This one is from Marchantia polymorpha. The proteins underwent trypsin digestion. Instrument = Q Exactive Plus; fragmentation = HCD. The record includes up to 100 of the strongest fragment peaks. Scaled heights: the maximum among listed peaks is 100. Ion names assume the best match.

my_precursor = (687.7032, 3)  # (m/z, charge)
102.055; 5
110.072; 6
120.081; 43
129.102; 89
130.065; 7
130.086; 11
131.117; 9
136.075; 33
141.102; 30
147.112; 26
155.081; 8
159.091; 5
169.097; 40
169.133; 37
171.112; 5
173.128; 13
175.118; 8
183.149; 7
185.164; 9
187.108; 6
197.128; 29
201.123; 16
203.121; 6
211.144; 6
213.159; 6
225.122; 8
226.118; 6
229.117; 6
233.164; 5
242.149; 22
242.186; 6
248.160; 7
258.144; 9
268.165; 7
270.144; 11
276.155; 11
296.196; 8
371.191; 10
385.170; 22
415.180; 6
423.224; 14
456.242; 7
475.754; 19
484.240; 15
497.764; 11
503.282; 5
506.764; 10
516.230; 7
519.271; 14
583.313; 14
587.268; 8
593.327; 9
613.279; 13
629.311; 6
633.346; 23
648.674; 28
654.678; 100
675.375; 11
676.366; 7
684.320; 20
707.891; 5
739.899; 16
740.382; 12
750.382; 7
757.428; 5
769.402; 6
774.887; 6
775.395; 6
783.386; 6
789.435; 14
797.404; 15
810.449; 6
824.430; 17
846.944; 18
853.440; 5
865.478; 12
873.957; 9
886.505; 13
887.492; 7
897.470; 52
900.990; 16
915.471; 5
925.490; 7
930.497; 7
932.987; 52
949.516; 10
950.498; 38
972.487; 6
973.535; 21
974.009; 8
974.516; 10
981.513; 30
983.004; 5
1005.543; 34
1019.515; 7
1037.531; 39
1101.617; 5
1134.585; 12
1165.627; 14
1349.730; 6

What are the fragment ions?
147.112	y1 +K
276.155	y2 +E
423.224	y3 +F
593.327	y5 +GL
853.440	y7 +LM[Oxidation]
950.498	y8 +P
475.754	y8^2
1037.531	y9 +S
519.271	y9^2
1165.627	y10 +K
675.375	y12^2 +AL
739.899	y13^2 +E
789.435	y14^2 +V
846.944	y15^2 +D
897.470	y16^2 +T
932.987	y17^2 +A
981.513	y18^2 +P
654.678	y18^3
197.128	b2 +VP
268.165	b3 +A
484.240	b5 +TD
783.386	b8 +VEA
129.102	y1-H2O
130.086	y1-NH3
258.144	y2-H2O
676.366	y6-CH4SO
886.505	y8-CH4SO
973.535	y9-CH4SO
1019.515	y9-H2O
757.428	y14-CH4SO^2
900.990	y17-CH4SO^2
949.516	y18-CH4SO^2
169.133	a2
456.242	a5
270.144	int(PAT)
385.170	int(PATD)
415.180	int(DVEA)
613.279	int(PATDVE)
102.055	Imm-E
120.081	Imm-F

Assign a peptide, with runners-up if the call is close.
VPATDVEALKSPLM[Oxidation]GLFEK (0.99)